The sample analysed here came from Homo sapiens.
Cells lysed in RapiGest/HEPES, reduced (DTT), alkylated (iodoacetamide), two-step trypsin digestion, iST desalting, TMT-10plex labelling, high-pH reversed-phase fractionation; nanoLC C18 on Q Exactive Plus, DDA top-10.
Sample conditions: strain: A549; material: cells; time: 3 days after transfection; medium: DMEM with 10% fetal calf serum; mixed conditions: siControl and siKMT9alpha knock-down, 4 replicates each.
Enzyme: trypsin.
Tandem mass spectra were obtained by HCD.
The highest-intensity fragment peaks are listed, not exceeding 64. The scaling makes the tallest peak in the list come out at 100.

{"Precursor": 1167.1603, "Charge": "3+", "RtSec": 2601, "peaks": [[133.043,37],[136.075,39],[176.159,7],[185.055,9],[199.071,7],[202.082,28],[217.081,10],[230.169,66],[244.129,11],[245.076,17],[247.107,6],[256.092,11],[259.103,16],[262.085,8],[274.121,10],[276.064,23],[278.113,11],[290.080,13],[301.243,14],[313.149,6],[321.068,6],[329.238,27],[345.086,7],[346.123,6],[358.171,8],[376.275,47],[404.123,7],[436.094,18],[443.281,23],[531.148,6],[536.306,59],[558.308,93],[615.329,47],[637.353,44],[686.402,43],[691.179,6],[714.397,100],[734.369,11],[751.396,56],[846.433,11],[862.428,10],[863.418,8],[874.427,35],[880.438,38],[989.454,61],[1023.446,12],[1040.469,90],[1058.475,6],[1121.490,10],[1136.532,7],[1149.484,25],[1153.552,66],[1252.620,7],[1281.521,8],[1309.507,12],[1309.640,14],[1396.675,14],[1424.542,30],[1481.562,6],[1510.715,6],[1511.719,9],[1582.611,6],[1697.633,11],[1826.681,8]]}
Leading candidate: [TMT6plex]-VNDGVC[Carbamidomethyl]DC[Carbamidomethyl]C[Carbamidomethyl]DGTDEYNSGVIC[Carbamidomethyl]ENTC[Carbamidomethyl]K[TMT6plex]
How sure: 99%
Mods: a TMT 6/10/11-plex tag on the N-terminus, carbamidomethylation on C6, carbamidomethylation on C8, carbamidomethylation on C9, carbamidomethylation on C21, carbamidomethylation on C25 and a TMT 6/10/11-plex tag on K26
Chemical formula: C132[13C]8H221N37[15N]2O55S5
Monoisotopic mass: 3498.4508 Da
Matched intensity: 96%
Bond coverage: 25 of 25
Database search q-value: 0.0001
From protein: Glucosidase 2 subunit beta (PRKCSH, P14314)
Protein positions: 92-117
Measured neutral mass: 3498.459 Da
What each peak is: immonium C(cam) 133.043, immonium Y 136.075, TD-H2O internal 199.071, NS internal 202.082, TD internal 217.081, tag ion 230.169, SGV internal 244.129, DE internal 245.076, NSG internal 259.103, TC[Carbamidomethyl] internal 262.085, IC[Carbamidomethyl] internal 274.121, C[Carbamidomethyl]D internal 276.064, YN internal 278.113, C[Carbamidomethyl]E internal 290.080, a1 301.243, C[Carbamidomethyl]C[Carbamidomethyl] internal 321.068, b1 329.238, TDE internal 346.123, NSGV internal 358.171, y1 376.275, C[Carbamidomethyl]EN internal 404.123, C[Carbamidomethyl]DC[Carbamidomethyl] internal 436.094, b2 443.281, y2 536.306, b3 558.308, b4 615.329, y3 637.353, a5 686.402, b5 714.397, y4-NH3 734.369, y4 751.396, a6 846.433, y5-H2O 862.428, y5-NH3 863.418, b6 874.427, y5 880.438, b7 989.454, y6-NH3 1023.446, y6 1040.469, a8 1121.490, y7-NH3 1136.532, b8 1149.484, y7 1153.552, y8 1252.620, a9 1281.521, b9 1309.507, y9 1309.640, y10 1396.675, b10 1424.542, b11 1481.562, y11 1510.715, y11 13C 1511.719, b12 1582.611, b13 1697.633, b14 1826.681